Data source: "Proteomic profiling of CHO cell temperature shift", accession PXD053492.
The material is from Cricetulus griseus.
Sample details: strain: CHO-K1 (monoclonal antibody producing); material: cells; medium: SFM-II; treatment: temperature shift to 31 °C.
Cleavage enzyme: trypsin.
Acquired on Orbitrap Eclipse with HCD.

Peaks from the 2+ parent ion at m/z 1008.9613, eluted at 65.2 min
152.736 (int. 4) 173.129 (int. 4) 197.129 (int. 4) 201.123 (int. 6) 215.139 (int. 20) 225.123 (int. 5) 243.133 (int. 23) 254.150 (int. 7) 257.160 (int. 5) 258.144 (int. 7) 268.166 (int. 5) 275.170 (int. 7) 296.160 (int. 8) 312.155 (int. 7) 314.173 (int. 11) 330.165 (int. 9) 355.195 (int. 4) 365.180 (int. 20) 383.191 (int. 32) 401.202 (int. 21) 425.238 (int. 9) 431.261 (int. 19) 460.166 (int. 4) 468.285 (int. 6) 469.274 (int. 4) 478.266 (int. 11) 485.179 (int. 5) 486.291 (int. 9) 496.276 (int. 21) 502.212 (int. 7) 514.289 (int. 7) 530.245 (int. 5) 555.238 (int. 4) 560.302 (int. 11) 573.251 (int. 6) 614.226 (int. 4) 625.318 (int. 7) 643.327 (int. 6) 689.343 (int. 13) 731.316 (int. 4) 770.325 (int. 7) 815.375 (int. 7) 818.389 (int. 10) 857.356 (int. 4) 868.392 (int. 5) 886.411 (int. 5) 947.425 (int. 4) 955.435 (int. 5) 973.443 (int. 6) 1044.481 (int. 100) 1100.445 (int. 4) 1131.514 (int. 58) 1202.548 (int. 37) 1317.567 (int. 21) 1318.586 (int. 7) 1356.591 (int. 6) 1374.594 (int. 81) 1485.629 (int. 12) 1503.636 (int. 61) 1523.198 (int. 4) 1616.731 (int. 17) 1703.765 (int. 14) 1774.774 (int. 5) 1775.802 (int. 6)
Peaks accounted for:
1044.481 → y(9)
1374.594 → y(13)
1503.636 → y(14)
1131.514 → y(10)
1202.548 → y(11)
383.191 → b(4)-H2O
243.133 → b(2)
1317.567 → y(12)
401.202 → b(4)
496.276 → b(5)-H2O
215.139 → a(2)
431.261 → y(4)
1616.731 → y(15)
1703.765 → y(16)
689.343 → y(6)
1485.629 → y(14)-H2O
314.173 → b(3)
560.302 → y(5)
818.389 → y(7)
486.291 → a(5)
330.165 → internal-SLE
296.160 → b(3)-H2O
625.318 → b(6)-H2O
258.144 → y(2)-NH3
514.289 → b(5)
275.170 → y(2)
815.375 → b(8)
312.155 → internal-SLE-H2O
201.123 → internal-SL
1356.591 → y(13)-H2O
973.443 → b(10)
643.327 → b(6)
225.123 → b(2)-H2O
868.392 → b(9)-H2O
1774.774 → y(17)
955.435 → b(10)-H2O
257.160 → y(2)-H2O
886.411 → b(9)
614.226 → internal-PEEEE
173.129 → internal-SL-CO
947.425 → y(8)
Top hit: ELASLEGDASPEEEEGVQK
Confidence in the match: firm
Competing matches: none
PTMs: none
Formula: C83H133N21O37
Calculated mass: 2015.9171 Da
Precursor error: -4.5 ppm
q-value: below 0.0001
Order not shown by the fragments: E1-L2, G16-V17, Q18-K19